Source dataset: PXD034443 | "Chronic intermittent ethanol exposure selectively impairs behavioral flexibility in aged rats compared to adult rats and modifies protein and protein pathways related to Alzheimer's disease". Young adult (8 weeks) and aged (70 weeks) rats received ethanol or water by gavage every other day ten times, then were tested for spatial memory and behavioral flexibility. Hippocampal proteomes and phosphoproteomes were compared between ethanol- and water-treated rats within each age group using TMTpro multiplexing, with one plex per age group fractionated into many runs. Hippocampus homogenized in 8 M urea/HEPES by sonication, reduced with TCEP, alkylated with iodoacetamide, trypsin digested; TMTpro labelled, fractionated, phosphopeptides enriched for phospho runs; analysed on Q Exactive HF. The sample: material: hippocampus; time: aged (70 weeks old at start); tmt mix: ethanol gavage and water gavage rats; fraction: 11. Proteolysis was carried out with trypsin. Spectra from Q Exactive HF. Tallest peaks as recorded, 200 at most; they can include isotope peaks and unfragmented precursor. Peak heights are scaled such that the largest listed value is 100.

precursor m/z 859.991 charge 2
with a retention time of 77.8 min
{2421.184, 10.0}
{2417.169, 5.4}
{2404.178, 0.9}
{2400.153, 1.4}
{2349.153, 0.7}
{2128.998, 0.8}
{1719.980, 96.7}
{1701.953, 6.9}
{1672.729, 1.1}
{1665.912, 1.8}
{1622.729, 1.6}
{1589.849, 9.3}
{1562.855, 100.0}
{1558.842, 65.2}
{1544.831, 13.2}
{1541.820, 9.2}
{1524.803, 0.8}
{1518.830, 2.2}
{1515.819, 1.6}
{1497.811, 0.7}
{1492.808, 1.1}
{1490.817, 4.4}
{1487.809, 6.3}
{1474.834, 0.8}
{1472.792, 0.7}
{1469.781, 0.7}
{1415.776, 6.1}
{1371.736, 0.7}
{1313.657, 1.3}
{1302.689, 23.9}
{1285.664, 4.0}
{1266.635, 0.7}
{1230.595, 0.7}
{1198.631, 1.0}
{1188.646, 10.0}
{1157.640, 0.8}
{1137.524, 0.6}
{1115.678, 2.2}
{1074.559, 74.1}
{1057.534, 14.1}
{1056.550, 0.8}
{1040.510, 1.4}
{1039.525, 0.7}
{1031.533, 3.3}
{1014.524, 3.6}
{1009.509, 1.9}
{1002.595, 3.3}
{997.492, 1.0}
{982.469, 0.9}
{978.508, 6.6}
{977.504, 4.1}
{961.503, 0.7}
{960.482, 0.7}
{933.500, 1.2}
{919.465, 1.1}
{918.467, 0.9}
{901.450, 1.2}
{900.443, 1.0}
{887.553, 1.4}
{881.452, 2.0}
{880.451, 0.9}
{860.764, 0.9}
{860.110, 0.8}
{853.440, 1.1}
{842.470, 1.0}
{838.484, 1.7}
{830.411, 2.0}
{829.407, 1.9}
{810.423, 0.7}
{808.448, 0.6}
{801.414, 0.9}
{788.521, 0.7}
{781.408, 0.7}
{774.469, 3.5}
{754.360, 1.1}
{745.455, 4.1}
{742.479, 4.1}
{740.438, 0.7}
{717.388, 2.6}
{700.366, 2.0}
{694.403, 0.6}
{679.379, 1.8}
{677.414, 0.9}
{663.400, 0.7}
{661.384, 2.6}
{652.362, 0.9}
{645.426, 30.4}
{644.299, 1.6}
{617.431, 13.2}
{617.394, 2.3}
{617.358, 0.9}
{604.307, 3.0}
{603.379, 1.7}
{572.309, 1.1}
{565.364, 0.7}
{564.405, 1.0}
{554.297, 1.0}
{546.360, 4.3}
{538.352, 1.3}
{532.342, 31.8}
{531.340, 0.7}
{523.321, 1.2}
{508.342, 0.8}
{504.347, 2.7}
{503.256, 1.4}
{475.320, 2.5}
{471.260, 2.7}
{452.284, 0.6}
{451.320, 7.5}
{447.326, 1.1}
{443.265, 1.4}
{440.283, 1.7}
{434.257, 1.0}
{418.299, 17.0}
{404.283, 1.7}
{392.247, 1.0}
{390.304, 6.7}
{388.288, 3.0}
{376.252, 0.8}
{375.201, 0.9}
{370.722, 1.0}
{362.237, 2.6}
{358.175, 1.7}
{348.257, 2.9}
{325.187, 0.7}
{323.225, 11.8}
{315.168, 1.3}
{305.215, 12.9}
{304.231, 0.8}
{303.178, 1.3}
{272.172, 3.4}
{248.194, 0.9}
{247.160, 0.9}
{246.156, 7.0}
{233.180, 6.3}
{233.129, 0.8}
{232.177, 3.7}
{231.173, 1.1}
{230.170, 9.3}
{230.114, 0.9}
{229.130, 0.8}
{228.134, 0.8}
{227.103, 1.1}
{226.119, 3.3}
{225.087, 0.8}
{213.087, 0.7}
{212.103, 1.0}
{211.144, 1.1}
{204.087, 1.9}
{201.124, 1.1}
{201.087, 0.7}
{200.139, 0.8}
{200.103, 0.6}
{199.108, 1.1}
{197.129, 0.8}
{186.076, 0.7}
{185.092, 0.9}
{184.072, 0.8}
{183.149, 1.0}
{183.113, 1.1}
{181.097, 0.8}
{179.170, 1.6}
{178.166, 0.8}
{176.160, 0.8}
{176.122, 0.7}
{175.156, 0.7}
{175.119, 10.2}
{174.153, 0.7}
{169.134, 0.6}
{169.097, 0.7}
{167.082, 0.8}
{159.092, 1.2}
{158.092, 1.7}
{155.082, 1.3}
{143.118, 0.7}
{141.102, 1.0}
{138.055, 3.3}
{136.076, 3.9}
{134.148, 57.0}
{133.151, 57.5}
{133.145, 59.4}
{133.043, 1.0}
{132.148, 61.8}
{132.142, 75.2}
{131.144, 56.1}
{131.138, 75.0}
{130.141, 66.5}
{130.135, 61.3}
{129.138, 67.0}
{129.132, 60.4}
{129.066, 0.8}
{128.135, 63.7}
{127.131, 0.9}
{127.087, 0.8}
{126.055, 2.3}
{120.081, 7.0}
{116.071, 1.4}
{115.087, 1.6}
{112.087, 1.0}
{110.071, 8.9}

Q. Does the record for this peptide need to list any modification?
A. Modified: yes (a TMTpro tag on the N-terminus).

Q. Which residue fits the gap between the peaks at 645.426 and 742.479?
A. A residue mass of 97.053, that of proline (P), matches the observed gap of 97.053.

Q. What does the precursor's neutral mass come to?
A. 1717.967 Da, the result of (m/z minus 1.00728) times 2.

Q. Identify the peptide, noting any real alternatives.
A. {"[+304.2071]-LNLPPYLTQEAR": 0.99}

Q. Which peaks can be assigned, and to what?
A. 175.119 is y1, 246.156 is y2, 375.201 is y3, 503.256 is y4, 604.307 is y5, 717.388 is y6, 880.451 is y7, 977.504 is y8, 1074.559 is y9, 418.299 is b1, 532.342 is b2, 645.426 is b3, 742.479 is b4, 1002.595 is b6, 1115.678 is b7, 158.092 is y1-NH3, 229.130 is y2-NH3, 358.175 is y3-NH3, 700.366 is y6-NH3, 960.482 is y8-NH3, 1056.550 is y9-H2O, 1057.534 is y9-NH3, 390.304 is a1, 504.347 is a2, 617.431 is a3, 325.187 is NLP internal, 471.260 is LPPY internal, 572.309 is PPYLT internal, 112.087 is imm R-NH3, 136.076 is imm Y, 305.215 is cleaved tag, 127.131 is reporter, 128.135 is reporter, 129.132 is reporter, 129.138 is reporter, 130.135 is reporter, 130.141 is reporter, 131.138 is reporter, 131.144 is reporter, 132.142 is reporter, 132.148 is reporter, 133.145 is reporter, 133.151 is reporter, 134.148 is reporter, 176.122 is y1 13C, 247.160 is y2 13C

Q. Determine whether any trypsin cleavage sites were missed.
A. No.

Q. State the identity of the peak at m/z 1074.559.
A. m/z 1074.559 is due to y9, that is, the last 9 residues (PPYLTQEAR), charge 1+.

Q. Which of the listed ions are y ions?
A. y1, y2, y3, y4, y5, y6, y7, y8 and y9.